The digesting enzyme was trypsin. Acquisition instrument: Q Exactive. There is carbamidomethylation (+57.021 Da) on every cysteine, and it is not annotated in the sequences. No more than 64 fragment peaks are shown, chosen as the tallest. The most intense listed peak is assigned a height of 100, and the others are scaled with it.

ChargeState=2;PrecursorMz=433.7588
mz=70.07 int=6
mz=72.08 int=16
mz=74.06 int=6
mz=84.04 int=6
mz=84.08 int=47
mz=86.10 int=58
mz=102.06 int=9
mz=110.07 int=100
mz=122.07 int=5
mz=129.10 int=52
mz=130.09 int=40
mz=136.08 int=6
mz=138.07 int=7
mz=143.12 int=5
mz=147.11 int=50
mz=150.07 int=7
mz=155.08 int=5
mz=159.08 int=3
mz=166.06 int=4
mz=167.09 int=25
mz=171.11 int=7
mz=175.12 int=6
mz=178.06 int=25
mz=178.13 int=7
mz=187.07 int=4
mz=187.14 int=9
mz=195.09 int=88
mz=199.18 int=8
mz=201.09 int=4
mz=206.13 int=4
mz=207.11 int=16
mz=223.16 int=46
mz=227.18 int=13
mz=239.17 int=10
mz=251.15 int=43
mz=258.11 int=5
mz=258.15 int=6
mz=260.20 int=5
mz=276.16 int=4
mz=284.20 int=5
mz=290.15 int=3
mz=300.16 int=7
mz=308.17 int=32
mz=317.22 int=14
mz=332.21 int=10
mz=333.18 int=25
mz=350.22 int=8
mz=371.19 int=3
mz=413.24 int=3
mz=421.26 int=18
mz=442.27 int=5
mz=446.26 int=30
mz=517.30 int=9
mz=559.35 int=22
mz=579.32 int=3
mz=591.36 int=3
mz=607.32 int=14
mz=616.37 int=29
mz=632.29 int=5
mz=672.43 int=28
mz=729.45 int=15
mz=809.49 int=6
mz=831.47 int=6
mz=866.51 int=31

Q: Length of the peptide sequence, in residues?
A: The peptide is 8 residues long.

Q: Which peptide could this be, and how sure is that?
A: HLVAEGLK [confident, 99%]

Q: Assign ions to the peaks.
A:
110.07	immonium H
86.10	immonium L/I
129.10	y1-18
147.11	y1
84.08	immonium K-17
223.16	a2
251.15	b2
130.09	y1-17
866.51	parent
446.26	y4
616.37	y6
421.26	b4
72.08	immonium V
729.45	y7
317.22	y3
607.32	b6
332.21	b3-18
517.30	y5
102.06	immonium E
350.22	b3
300.16	internal VAE
171.11	internal VA
84.04	immonium E-18
284.20	internal LVA
258.11	internal AEG
260.20	y2
143.12	internal VA-28
187.07	internal EG
201.09	internal AE
413.24	internal LVAE
371.19	internal AEGL
579.32	a6
159.08	internal EG-28